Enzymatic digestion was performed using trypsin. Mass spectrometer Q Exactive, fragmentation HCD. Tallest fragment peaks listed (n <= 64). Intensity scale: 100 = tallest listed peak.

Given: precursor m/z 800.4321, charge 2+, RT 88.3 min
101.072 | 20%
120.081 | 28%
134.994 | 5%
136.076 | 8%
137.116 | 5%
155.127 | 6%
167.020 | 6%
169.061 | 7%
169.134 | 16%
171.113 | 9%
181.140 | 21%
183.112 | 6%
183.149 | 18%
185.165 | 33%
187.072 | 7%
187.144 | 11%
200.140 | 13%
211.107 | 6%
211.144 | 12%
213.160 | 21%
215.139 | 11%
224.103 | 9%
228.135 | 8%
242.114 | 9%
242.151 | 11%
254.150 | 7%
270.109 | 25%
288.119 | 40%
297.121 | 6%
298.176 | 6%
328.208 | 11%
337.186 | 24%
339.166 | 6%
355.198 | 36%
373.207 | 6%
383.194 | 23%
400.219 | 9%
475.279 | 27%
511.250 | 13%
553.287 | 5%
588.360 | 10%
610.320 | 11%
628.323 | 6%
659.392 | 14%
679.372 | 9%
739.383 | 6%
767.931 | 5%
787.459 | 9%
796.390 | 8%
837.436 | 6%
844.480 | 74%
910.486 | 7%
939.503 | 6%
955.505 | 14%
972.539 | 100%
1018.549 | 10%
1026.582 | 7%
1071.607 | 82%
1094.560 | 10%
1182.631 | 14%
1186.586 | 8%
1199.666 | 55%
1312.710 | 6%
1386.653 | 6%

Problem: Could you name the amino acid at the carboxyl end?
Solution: It is arginine (R).

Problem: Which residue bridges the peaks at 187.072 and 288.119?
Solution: Gap of 101.047 observed, consistent with residue mass 101.048 for threonine (T).

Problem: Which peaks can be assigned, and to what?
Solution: imm. Q 101.07, imm. F 120.08, b2-H2O 169.06, y1 181.14, b2 187.07, int TI-CO 187.14, int QV-CO 200.14, int TI 215.14, int QV 228.14, int IQ 242.15, b3-H2O 270.11, b3 288.12, y2 328.21, b4-H2O 383.19, int GTIQ 400.22, y3 475.28, b5-H2O 511.25, y4 588.36, b6-H2O 610.32, y6 787.46, b8-NH3 796.39, y7 844.48, y8-NH3 955.51, y8 972.54, y9 1071.61, y10-NH3 1182.63, y10 1199.67

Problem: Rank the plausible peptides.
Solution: EGTIQVQGQALFFR(+6)
Confidence: near certain

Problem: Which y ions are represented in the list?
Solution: y1, y2, y3, y4, y6, y7, y8, y9 and y10.

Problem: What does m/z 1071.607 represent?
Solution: That peak, m/z 1071.607, is y9: the last 9 residues (VQGQALFFR), charge 1+.

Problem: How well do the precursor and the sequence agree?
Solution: The calculated m/z is 800.4329, so the error is -1.0 ppm.